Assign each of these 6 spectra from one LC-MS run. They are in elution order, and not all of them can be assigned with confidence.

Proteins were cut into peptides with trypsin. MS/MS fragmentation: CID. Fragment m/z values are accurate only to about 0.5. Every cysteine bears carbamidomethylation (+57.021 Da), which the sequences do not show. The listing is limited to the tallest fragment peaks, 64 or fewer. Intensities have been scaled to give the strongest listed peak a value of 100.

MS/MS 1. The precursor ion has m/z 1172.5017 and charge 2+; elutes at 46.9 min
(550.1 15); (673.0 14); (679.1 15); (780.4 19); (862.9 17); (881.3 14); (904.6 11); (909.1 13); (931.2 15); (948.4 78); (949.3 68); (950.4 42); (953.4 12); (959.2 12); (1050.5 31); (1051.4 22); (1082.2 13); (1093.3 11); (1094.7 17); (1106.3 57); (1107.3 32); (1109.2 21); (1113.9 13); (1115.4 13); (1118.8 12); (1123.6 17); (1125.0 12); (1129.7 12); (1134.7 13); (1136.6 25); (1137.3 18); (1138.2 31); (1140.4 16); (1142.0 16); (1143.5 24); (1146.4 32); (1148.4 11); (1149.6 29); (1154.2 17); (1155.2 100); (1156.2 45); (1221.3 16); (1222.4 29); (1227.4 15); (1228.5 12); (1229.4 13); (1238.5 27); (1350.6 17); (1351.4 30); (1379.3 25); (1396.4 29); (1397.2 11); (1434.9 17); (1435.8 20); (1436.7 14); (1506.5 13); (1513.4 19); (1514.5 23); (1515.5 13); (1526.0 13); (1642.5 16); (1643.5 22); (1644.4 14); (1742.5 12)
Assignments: 550.1 y5, 679.1 y6, 780.4 y7, 948.4 y9, 1050.5 y20^2, 1106.3 y11, 1107.3 y11 13C, 1123.6 b10, 1221.3 y12 or b11-NH3, 1238.5 b11, 1350.6 y13, 1396.4 b13, 1513.4 y14, 1642.5 y15
Likeliest peptide: MLN(+0.98)DGAVEYEDGTPATESQMGK (60%)

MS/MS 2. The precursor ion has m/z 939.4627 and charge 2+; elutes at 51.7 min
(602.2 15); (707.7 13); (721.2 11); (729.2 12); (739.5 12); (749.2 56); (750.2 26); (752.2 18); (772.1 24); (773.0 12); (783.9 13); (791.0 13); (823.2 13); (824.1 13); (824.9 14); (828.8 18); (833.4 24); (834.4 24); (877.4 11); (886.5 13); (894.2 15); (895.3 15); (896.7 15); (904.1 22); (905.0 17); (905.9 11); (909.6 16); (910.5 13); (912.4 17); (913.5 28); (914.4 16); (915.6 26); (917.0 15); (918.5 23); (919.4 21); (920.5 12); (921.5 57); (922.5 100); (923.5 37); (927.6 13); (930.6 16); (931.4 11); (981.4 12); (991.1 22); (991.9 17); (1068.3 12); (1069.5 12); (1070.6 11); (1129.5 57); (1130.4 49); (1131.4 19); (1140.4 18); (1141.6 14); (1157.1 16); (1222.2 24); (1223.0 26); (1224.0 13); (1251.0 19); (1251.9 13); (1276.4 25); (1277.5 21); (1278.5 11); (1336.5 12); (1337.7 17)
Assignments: no assignments
Likeliest peptide: unknown

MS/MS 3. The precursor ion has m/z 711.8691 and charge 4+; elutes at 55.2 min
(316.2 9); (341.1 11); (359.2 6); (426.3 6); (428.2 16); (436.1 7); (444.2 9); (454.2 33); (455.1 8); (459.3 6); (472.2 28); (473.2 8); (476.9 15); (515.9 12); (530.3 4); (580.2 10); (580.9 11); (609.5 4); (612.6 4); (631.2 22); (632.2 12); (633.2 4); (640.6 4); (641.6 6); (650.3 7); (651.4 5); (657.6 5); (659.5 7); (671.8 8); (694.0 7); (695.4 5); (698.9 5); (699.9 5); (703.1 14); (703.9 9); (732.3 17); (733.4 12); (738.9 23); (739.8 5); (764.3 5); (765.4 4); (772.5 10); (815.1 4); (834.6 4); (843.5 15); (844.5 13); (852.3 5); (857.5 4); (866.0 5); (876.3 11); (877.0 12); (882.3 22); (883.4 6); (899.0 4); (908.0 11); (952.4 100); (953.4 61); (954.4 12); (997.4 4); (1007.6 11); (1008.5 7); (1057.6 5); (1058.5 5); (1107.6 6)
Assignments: 316.2 y6^2 or b3, 476.9 y4, 515.9 b9^2, 580.2 b10^2, 631.2 y6, 632.2 y6 13C, 732.3 y7, 738.9 b20^3, 764.3 y14^2, 772.5 b14^2, 815.1 y15^2, 843.5 y16^2, 882.3 y24^3, 908.0 y17^2, 1007.6 b18^2, 1107.6 b20^2
Likeliest peptide: SLN(+0.98)DHHVLLEGTLLKPNMVTPGSENK (75%)

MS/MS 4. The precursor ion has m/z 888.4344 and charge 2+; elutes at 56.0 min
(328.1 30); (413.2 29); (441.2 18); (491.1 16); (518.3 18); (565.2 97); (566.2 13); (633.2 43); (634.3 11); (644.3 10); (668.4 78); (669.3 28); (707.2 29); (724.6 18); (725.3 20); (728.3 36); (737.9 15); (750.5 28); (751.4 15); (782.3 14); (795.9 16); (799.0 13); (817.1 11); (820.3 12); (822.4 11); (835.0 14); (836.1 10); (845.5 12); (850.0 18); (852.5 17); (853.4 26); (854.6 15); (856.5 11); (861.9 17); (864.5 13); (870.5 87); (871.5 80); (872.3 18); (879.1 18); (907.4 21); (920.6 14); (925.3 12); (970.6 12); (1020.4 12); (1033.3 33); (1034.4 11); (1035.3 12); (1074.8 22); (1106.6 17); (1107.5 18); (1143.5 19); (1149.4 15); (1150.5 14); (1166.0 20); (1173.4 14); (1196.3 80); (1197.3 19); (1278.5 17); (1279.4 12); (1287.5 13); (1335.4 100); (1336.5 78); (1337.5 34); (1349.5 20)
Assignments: 328.1 b3, 413.2 a4 or y4-H2O, 441.2 b4, 518.3 y5, 633.2 y6, 634.3 y6 13C, 668.4 y12^2, 669.3 b6, 728.3 a7 or y7-H2O, 782.3 y14^2, 853.4 b8-NH3, 870.5 b8, 1020.4 y9, 1107.5 y10, 1143.5 b10, 1335.4 y12, 1336.5 y12 13C
Likeliest peptide: LVDIPMSNCIN(+0.98)SGINK (90%) / LVDIPMSNCINSGIN(+0.98)K (5%)
Matched intensity: 40% | Bond coverage: 8 of 15

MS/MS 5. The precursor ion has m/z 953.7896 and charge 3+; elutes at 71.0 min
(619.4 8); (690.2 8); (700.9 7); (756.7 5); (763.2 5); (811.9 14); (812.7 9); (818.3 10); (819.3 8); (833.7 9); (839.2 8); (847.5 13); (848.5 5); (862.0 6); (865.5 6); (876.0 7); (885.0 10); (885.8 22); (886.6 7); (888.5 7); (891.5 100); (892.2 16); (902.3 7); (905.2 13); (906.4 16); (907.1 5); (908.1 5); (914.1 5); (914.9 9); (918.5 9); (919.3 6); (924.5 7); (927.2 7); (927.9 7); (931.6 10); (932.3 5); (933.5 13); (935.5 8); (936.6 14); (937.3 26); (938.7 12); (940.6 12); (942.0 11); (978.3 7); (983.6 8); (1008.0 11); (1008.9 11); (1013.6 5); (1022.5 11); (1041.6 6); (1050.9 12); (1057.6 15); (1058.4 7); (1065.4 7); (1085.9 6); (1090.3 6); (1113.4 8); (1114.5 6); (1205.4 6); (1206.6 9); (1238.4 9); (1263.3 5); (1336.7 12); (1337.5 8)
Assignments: 619.4 y12^2, 690.2 y6, 811.9 b14^2, 818.3 y8, 885.8 b15^2, 891.5 y24^3, 983.6 y18^2, 1022.5 a9, 1206.6 y22^2, 1336.7 y13
Likeliest peptide: TSPYGQIFRPDNFVFGQSGAGNN(+0.98)WAK (40%) / TSPYGQIFRPDNFVFGQSGAGN(+0.98)NWAK (40%)

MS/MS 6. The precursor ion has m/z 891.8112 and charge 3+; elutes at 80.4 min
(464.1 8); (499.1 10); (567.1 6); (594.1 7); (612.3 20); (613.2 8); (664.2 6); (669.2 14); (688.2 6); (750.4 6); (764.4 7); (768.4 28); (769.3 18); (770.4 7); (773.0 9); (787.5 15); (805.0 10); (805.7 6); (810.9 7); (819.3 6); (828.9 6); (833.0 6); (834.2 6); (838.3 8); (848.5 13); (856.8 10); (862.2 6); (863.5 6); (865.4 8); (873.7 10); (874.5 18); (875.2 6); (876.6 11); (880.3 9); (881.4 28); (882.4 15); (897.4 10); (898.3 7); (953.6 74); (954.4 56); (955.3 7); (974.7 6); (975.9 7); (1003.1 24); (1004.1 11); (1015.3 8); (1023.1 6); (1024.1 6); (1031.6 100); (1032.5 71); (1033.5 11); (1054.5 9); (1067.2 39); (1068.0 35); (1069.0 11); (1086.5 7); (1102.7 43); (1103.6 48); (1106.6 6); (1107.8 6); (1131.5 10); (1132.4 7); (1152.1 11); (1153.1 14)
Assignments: 612.3 b7, 613.2 b7 13C, 669.2 y18^3 or b8, 688.2 y6, 750.4 b9-H2O, 768.4 b9, 805.0 y14^2, 848.5 y15^2, 863.5 b10-H2O, 881.4 b10, 897.4 y16^2, 953.6 y17^2, 1003.1 y18^2, 1031.6 y19^2, 1067.2 y20^2, 1086.5 y10, 1102.7 y21^2, 1152.1 y22^2
Likeliest peptide: ISGLVAAGVIPSPFDYADIVTTTTHK (99%)
Matched intensity: 44% | Bond coverage: 11 of 25